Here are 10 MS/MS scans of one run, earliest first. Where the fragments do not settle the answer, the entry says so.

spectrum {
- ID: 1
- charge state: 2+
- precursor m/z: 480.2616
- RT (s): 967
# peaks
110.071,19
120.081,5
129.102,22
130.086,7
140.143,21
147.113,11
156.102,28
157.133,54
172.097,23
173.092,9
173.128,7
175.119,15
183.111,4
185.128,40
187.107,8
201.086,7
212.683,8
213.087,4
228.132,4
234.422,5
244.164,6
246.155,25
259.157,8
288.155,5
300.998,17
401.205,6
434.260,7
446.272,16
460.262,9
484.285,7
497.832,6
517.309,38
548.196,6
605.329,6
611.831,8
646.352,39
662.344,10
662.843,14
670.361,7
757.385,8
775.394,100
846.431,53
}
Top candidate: LAEEAK[Lactyl]AR (strong, 90%)
Monoisotopic mass: 958.5084 Da | Protein match: Adipocyte plasma membrane-associated protein Hemomucin (LOC113208005, A0A6J1SQ17) | Observed mass: 958.509 Da | Order taken from the database: none
Interpreted peaks:
157.133  a2
173.092  internal AE-CO
175.119  y1
185.128  b2
201.086  internal AE
246.155  y2
259.157  y4^2
401.205  internal EAK[Lactyl]
446.272  y3
517.309  y4
646.352  y5
757.385  y6-H2O
775.394  y6
846.431  y7

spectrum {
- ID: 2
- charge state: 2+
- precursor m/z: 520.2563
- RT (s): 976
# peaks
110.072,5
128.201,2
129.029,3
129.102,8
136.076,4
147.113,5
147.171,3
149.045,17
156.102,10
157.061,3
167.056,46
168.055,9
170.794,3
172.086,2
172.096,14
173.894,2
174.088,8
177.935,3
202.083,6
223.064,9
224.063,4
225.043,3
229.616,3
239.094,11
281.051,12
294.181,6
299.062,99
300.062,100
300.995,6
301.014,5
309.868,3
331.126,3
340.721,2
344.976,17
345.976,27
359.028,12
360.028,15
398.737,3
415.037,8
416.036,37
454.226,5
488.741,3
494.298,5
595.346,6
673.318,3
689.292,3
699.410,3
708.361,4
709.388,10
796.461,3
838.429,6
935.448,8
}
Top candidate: NSENTK[Lactyl]FK (weak, 40%)
Observed mass: 1038.498 Da
Interpreted peaks:
129.102  y1-H2O
147.113  y1
174.088  a2
202.083  b2
294.181  y2
331.126  b3
454.226  y7-H2O^2
494.298  y3
595.346  y4
709.388  y5
838.429  y6

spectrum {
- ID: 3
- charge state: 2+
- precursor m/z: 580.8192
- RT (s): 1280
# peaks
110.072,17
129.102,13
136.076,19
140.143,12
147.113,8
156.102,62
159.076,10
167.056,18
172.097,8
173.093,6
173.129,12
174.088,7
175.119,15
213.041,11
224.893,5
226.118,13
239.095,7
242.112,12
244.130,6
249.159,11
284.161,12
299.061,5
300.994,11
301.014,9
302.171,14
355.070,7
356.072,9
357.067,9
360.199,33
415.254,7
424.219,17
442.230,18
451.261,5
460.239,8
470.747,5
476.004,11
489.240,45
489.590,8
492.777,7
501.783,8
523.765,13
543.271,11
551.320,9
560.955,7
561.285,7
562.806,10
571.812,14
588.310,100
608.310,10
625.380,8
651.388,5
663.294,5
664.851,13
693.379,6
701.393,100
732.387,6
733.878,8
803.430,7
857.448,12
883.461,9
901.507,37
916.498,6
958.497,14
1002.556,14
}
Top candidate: GTTK[Lactyl]IVEGQR (strong, 90%)
Monoisotopic mass: 1159.6197 Da | Observed mass: 1159.624 Da | Order taken from the database: G1-T2, G8-Q9
Interpreted peaks:
159.076  b2
175.119  y1
242.112  b3-H2O
284.161  internal TK[Lactyl]-H2O
302.171  internal TK[Lactyl]
360.199  y3
415.254  internal TK[Lactyl]I
442.230  b4-H2O
451.261  y7^2
460.239  b4
489.240  y4
492.777  y8-H2O^2
501.783  y8^2
571.812  parent-H2O^2
588.310  y5
701.393  y6
901.507  y7
1002.556  y8

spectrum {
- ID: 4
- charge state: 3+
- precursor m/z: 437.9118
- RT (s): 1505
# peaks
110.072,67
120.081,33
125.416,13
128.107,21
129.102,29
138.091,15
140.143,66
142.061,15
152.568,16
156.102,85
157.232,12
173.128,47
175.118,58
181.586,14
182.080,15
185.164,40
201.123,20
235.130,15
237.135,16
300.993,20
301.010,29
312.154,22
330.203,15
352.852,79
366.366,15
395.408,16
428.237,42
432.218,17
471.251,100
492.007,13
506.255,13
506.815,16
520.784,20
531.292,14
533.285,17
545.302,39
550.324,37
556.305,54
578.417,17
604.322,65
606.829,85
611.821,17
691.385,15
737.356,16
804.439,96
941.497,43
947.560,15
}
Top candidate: VTAVHK[Lactyl]ANIMR (strong, 90%)
Monoisotopic mass: 1310.7129 Da | Observed mass: 1310.714 Da | Order taken from the database: N8-M10
Interpreted peaks:
110.072  imm. H
173.128  a2
175.118  y1
201.123  b2
237.135  internal VH
471.251  y7^2
520.784  y8^2
533.285  y4
556.305  y9^2
604.322  y5
606.829  y10^2
804.439  y6
941.497  y7

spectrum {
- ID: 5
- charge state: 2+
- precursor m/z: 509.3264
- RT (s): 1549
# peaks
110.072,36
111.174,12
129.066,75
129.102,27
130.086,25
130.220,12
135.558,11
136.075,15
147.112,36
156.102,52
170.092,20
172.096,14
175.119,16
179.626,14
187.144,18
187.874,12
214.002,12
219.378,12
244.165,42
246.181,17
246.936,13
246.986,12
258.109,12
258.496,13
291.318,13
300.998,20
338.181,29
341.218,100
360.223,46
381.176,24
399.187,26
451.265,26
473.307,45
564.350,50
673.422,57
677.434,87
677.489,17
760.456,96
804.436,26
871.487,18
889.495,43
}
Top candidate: HK[Lactyl]IILPPK (weak, 45%); alternatively HK[Lactyl]ILLPPK (weak, 40%)
The I/L forms fit the peaks equally well.
Observed mass: 1016.638 Da
Interpreted peaks, taking the likeliest candidate:
110.072  imm. H
129.102  y1-H2O
130.086  y1-NH3
147.112  y1
244.165  y2
338.181  b2
341.218  y3
451.265  b3
564.350  b4
677.434  b5

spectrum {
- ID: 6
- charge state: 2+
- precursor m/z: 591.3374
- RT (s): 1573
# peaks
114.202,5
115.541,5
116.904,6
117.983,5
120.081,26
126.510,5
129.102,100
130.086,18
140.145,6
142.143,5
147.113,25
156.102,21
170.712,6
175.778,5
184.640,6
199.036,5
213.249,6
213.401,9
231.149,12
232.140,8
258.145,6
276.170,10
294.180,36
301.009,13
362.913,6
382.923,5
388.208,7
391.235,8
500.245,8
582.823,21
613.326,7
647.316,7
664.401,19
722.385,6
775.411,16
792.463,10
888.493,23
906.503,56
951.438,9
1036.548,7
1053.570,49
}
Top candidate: KFNQGK[Lactyl]IFK (strong, 85%)
Monoisotopic mass: 1180.6604 Da | Observed mass: 1180.660 Da | Order taken from the database: G5-K6
Interpreted peaks:
120.081  imm. F
129.102  y1-H2O
130.086  y1-NH3
147.113  y1
258.145  internal GK[Lactyl]
276.170  b2
294.180  y2
388.208  b6^2
500.245  internal NQGK[Lactyl]
582.823  parent-NH3^2
664.401  y5
775.411  b6
792.463  y6
888.493  b7
906.503  y7
1036.548  y8-NH3
1053.570  y8

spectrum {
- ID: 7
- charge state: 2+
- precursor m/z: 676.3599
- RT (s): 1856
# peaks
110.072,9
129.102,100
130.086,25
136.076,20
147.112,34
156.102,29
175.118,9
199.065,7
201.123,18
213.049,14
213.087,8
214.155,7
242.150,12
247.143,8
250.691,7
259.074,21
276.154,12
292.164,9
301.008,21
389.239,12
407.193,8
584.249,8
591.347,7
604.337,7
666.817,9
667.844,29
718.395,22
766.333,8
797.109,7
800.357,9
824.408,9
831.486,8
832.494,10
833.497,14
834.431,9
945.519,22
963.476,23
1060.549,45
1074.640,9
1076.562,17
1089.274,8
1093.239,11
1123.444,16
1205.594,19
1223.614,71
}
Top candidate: KYDNLK[Lactyl]ELEK (strong, 90%)
Monoisotopic mass: 1350.7031 Da | Protein match: Apolipophorins (LOC113210405, A0A9C6UD72) | Observed mass: 1350.705 Da | Order taken from the database: none
Interpreted peaks:
129.102  y1-H2O
130.086  y1-NH3
136.076  imm. Y
147.112  y1
276.154  y2
292.164  b2
389.239  y3
407.193  b3
667.844  parent-NH3^2
718.395  y5
831.486  y6
834.431  b6
945.519  y7
963.476  b7
1060.549  y8
1076.562  b8
1205.594  b9
1223.614  y9

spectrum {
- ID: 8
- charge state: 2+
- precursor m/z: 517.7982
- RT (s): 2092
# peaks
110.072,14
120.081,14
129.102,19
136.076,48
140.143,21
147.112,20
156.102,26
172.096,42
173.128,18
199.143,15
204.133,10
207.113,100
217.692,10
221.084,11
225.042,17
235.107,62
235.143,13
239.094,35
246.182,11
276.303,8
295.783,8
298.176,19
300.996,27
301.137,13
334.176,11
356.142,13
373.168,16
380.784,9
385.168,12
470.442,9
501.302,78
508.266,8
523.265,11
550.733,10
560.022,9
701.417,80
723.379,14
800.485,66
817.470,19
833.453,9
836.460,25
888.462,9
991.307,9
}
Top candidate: AYVSLPK[Lactyl]GK (strong, 90%)
Monoisotopic mass: 1033.5808 Da | Observed mass: 1033.582 Da | Order taken from the database: A1-Y2, S4-L5, P6-K7
Interpreted peaks:
129.102  y1-H2O
136.076  imm. Y
147.112  y1
204.133  y2
207.113  a2
235.107  b2
298.176  internal PK[Lactyl]
334.176  b3
501.302  y4
701.417  y6
800.485  y7

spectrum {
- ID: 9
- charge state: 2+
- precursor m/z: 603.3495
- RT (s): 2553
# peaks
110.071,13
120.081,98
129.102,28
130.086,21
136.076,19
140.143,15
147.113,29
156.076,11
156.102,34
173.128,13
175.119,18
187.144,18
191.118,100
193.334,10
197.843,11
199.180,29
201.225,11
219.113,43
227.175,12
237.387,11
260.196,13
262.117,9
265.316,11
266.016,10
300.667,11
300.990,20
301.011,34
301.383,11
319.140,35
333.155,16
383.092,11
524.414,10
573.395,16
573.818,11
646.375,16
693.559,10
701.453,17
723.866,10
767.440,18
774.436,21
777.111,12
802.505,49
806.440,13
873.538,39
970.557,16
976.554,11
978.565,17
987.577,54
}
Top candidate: AFNATQK[Lactyl]LLK (strong, 90%)
Monoisotopic mass: 1204.6816 Da | Protein match: Phosphoribosylformylglycinamidine synthase (LOC113202276, A0A6J1RZ23) | Observed mass: 1204.684 Da | Order taken from the database: A1-F2, K7-L8
Interpreted peaks:
120.081  imm. F
129.102  y1-H2O
130.086  y1-NH3
147.113  y1
191.118  a2
199.180  internal LL-CO
219.113  b2
227.175  internal LL
260.196  y2
262.117  internal FN
333.155  b3
573.395  y4
701.453  y5
802.505  y6
873.538  y7
970.557  y8-NH3
987.577  y8

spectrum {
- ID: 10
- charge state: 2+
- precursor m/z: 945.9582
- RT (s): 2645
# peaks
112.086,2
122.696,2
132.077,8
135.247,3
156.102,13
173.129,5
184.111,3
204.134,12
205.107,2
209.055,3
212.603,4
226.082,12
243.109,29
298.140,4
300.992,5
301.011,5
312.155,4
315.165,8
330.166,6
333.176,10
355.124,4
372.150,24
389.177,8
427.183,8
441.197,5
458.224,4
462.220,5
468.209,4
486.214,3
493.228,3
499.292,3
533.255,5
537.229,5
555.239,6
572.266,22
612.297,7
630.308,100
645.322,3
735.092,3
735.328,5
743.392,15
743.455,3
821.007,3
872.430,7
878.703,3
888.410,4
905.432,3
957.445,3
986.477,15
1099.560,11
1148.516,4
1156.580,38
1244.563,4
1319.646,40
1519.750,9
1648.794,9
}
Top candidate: NQEK[Lactyl]YGLNELPAEEGK (strong, 90%)
Monoisotopic mass: 1889.9007 Da | Observed mass: 1889.902 Da | Order taken from the database: N1-Q2, G15-K16
Interpreted peaks:
204.134  y2
226.082  b2-NH3
243.109  b2
298.140  internal PAE
312.155  internal EK[Lactyl]-H2O
315.165  y3-H2O
330.166  internal EK[Lactyl]
333.176  y3
355.124  b3-NH3
372.150  b3
427.183  internal PAEE
458.224  internal QEK[Lactyl]
462.220  y4
493.228  internal EK[Lactyl]Y
533.255  y5
555.239  b4-NH3
572.266  b4
612.297  y6-H2O
630.308  y6
735.328  b5
743.392  y7
872.430  y8
888.410  b7-NH3
905.432  b7
986.477  y9
1099.560  y10
1148.516  b9
1156.580  y11
1319.646  y12
1519.750  y13
1648.794  y14

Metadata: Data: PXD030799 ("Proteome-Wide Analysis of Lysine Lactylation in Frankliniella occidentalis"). The sample analysed here came from Frankliniella sp. BIOUG14947-G11. Proteins were digested with trypsin. Note that the data were acquired on Q Exactive HF with HCD fragmentation.